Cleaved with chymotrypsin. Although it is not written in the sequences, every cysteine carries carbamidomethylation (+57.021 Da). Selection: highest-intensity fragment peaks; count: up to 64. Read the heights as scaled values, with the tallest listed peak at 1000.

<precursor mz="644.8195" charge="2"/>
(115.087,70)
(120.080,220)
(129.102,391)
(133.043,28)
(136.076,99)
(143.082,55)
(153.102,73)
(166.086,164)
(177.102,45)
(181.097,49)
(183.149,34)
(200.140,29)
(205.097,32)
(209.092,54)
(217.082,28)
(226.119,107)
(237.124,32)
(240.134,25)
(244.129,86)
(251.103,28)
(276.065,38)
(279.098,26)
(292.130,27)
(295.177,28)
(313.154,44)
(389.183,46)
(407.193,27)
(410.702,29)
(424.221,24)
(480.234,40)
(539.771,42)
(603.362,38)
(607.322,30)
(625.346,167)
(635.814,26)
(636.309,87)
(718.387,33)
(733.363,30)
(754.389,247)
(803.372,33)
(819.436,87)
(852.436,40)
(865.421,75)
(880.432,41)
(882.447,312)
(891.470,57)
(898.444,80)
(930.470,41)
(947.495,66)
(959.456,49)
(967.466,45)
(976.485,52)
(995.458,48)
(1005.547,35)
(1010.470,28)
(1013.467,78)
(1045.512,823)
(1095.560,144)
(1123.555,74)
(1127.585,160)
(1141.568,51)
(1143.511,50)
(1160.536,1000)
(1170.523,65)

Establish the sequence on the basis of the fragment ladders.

The precursor appears at m/z 644.8195 with charge 2+; its neutral mass is 1287.624 Da.

The y-ion series, read from the C-terminus, with a start of 19.018 (water plus a proton):
y1 166.086: +147.068 = F
y2 313.154: +147.068 = F
y? 625.346: +312.192 = a gap consistent with R + R
y? 754.389: +129.043 = E
y? 882.447: +128.058 = Q
y? 1045.512: +163.065 = Y
y? 1160.536: +115.024 = D
Last y ion to whole peptide (MH+): 128.10 = K

Reading from the N-terminal end, the b series starts at a proton (1.007):
b2 244.129: +243.122 = a gap, perhaps D + K, or R + S
b3 407.193: +163.064 = Y
b? 976.485: +569.292 = an unassigned stretch
b? 1123.555: +147.070 = F
Last b ion to whole peptide (MH+, less water): 147.07 = F

Result: KDYQE<312.192>FF, incomplete where a mass is shown.

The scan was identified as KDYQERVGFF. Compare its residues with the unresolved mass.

312.192 = RVG (calculated 312.191)
Total: 1287.625 Da calculated, 1287.624 Da from the precursor.

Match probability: 0.99
Labelled peaks: 120.08 -> imm F, 136.08 -> imm Y, 166.09 -> y1, 177.10 -> GF-CO internal, 205.10 -> GF internal, 226.12 -> b2-H2O, 244.13 -> b2, 251.10 -> DY-CO internal, 279.10 -> DY internal, 292.13 -> YQ internal, 313.15 -> y2, 389.18 -> b3-H2O, 407.19 -> b3, 410.70 -> b6^2, 480.23 -> b8-NH3^2, 625.35 -> y5, 635.81 -> p-H2O^2, 636.31 -> p-NH3^2, 754.39 -> y6, 803.37 -> b6-NH3, 865.42 -> y7-NH3, 882.45 -> y7, 959.46 -> b8-NH3, 976.49 -> b8, 1045.51 -> y8, 1095.56 -> a9, 1123.56 -> b9, 1143.51 -> y9-NH3, 1160.54 -> y9